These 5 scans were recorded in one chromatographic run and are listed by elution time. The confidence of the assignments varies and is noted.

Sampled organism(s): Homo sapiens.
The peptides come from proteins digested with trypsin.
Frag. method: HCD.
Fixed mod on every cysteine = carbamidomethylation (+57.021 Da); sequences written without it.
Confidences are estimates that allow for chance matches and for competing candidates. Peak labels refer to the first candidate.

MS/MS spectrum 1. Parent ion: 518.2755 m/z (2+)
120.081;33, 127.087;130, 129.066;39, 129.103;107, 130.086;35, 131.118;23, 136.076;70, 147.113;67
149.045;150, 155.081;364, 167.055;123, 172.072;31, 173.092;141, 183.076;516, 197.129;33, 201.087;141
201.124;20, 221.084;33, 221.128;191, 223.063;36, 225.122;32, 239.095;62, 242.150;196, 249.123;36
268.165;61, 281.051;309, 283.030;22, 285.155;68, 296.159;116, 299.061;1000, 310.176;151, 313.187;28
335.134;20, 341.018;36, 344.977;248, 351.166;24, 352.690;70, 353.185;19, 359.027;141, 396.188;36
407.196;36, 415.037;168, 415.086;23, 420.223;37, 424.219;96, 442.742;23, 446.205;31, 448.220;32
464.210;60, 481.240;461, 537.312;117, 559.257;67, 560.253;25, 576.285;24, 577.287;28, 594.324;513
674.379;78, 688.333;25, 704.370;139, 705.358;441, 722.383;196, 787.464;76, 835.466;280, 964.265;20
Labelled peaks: 129.103 y1-H2O; 130.086 y1-NH3; 136.076 immonium Y; 147.113 y1; 172.072 internal GN; 173.092 a2; 183.076 b2-H2O; 201.087 b2; 242.150 internal IQ; 285.155 internal LGN; 296.159 b3-H2O; 310.176 y2; 313.187 internal AIQ; 335.134 internal GNY; 353.185 y6-NH3²⁺; 407.196 y3-NH3; 424.219 y3; 448.220 internal LGNY; 464.210 y4-NH3; 481.240 y4; 594.324 y5; 705.358 y6-NH3; 722.383 y6; 835.466 y7
Proposed peptide: [Acetyl]-SAIQLGNYK
Confidence: firm
Other possibilities: n/a
Elemental formula: C46H74N12O15 | Stretches of unproven order: S1-A2

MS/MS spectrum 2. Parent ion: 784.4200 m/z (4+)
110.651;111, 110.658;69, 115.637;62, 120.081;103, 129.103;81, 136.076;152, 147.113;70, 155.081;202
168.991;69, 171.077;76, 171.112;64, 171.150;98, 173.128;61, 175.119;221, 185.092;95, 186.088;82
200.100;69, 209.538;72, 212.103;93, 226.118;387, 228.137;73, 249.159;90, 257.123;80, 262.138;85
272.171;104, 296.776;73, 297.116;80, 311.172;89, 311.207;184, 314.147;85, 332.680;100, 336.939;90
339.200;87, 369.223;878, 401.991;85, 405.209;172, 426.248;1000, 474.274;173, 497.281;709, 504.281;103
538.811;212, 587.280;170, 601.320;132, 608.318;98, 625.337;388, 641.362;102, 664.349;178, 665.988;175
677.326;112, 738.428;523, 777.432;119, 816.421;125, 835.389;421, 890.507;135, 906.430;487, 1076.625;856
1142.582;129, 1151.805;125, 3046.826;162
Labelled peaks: 155.081 internal GP; 171.112 internal LG; 175.119 y1; 186.088 internal GQ; 200.100 internal QA; 212.103 internal GPG; 226.118 internal PGA; 257.123 internal QQ; 272.171 y2; 314.147 internal GQQ; 332.680 b5²⁺; 339.200 internal PGAL; 369.223 y3; 426.248 y4; 474.274 b8²⁺; 497.281 y5; 538.811 y11²⁺; 601.320 b12-H2O²⁺; 608.318 y6-NH3; 625.337 y6; 664.349 b5; 738.428 y7; 777.432 b6; 890.507 b7; 1076.625 y11
Proposed peptide: QRHELLLGAGSGPGAGQQQATPGALLQAGPPR at M+1
Confidence: fair
Other possibilities: n/a

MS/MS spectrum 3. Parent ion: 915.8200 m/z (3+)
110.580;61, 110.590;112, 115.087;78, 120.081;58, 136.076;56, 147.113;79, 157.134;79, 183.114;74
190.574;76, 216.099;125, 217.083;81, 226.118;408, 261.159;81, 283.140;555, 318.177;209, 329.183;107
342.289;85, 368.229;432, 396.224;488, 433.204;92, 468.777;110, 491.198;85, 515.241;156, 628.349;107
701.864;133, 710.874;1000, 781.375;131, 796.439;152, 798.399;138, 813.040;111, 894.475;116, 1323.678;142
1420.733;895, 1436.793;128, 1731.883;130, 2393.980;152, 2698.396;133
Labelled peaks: 147.113 y1; 157.134 a2; 216.099 internal TN; 217.083 internal DT; 226.118 internal PQ; 261.159 y2; 283.140 internal PQG; 318.177 y3; 329.183 internal TNI; 396.224 internal IPQG; 433.204 y4; 515.241 b5; 701.864 y13-H2O²⁺; 710.874 y13²⁺; 796.439 y7; 798.399 b8-H2O; 1323.678 y12; 1420.733 y13
Proposed peptide: IADTNITSIPQGLPPSLTELHLDGNK at M+1
Confidence: good
Other possibilities: n/a
Elemental formula: C120H198N32O41 | Stretches of unproven order: I1-N5, I6-L13, P15-E19, L20-L22

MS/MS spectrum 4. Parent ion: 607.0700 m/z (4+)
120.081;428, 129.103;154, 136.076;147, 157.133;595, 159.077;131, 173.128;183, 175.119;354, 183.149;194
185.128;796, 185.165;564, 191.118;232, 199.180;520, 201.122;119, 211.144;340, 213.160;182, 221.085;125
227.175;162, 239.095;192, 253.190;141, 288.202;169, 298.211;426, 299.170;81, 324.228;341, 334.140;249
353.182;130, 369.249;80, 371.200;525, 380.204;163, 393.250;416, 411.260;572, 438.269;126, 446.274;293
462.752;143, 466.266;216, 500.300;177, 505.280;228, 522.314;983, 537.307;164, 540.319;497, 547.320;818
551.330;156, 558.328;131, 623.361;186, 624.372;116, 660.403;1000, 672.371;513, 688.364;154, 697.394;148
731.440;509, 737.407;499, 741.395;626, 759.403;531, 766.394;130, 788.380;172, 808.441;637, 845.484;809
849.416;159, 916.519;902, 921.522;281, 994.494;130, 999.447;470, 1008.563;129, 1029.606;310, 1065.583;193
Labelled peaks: 120.081 immonium F; 175.119 y1; 185.128 a2; 288.202 y2; 298.211 a3; 299.170 internal LAN; 505.280 y4-NH3; 522.314 y4; 623.361 y5; 688.364 y13-H2O²⁺; 737.407 y6; 808.441 y7; 921.522 y8; 1008.563 y9; 1065.583 y10
Proposed peptide: [Acetyl]-LGLSFNSISAVDNGSLANTPHLR
Confidence: good
Other possibilities: n/a
Elemental formula: C105H169N31O35 | Stretches of unproven order: L1-N13, P20-H21

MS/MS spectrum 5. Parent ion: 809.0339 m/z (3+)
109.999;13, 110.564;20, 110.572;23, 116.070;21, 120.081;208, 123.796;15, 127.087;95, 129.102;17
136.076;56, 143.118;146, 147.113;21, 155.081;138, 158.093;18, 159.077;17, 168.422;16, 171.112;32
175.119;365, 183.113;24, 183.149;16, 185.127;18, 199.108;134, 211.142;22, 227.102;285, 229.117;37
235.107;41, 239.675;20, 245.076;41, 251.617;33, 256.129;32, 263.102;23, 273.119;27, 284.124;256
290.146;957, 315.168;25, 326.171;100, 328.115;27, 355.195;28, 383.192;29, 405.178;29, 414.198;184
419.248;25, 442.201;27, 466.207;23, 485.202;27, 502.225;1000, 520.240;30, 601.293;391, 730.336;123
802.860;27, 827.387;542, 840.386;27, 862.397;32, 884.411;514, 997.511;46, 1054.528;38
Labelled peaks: 120.081 immonium F; 127.087 internal GP-CO; 143.118 a2; 155.081 internal GP; 158.093 y1-NH3; 159.077 internal AS; 171.112 b2; 175.119 y1; 199.108 internal PE-CO; 227.102 internal PE; 229.117 internal EV; 235.107 internal FD-CO; 245.076 internal ED; 251.617 y4²⁺; 263.102 internal FD; 273.119 y2-NH3; 284.124 internal GPE; 290.146 y2; 315.168 internal SGIG; 326.171 internal PEV; 328.115 internal PDD; 383.192 internal GPEV; 414.198 y7²⁺; 485.202 y4-NH3; 502.225 y4; 601.293 y5; 730.336 y6; 827.387 y7; 884.411 y8
Proposed peptide: GLFDFM[Oxidation]LEDEASGIGPEVPDDR
Confidence: firm
Other possibilities: n/a
Elemental formula: C105H157N25O39S | Stretches of unproven order: G1-L2, F3-I14, P19-D20